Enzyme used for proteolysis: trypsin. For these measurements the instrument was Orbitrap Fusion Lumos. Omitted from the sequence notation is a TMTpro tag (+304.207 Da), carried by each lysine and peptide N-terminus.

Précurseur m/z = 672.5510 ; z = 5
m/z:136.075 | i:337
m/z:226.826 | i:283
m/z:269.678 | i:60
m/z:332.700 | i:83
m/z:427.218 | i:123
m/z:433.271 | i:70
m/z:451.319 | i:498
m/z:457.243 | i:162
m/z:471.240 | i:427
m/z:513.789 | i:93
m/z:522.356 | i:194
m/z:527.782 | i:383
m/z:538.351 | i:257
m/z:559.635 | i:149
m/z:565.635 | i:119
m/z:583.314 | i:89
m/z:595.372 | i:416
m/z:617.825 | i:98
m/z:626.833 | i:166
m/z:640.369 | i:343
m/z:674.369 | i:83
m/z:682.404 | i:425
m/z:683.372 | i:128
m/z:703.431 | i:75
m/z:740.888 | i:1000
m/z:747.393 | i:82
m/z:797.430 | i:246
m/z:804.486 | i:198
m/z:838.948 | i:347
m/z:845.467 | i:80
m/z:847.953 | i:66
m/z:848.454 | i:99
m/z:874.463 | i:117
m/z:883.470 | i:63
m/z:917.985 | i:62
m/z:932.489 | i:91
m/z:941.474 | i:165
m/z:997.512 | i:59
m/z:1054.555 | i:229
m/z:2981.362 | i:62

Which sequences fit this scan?
#1 QAQDGHLPTLDLTASTGISDTSYSGSK (99%)

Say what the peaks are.
136.075 [immonium Y], 269.678 [y_2²⁺], 332.700 [y_4-H2O²⁺], 427.218 [internal PTLD], 433.271 [b_1], 451.319 [y_1], 471.240 [b_6²⁺], 527.782 [b_7²⁺], 538.351 [y_2], 595.372 [y_3], 617.825 [b_9-H2O²⁺], 626.833 [b_9²⁺], 674.369 [b_10-H2O²⁺], 682.404 [y_4], 683.372 [b_10²⁺], 740.888 [b_11²⁺], 747.393 [b_4], 797.430 [b_12²⁺], 838.948 [b_13-H2O²⁺], 845.467 [y_5], 847.953 [b_13²⁺], 848.454 [b_13²⁺+i], 874.463 [b_14-H2O²⁺], 883.470 [b_14²⁺], 917.985 [b_15-H2O²⁺], 941.474 [b_6], 1054.555 [b_7]

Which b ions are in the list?
b1, b4, b6, b7, b9, b10, b11, b12, b13 and b14.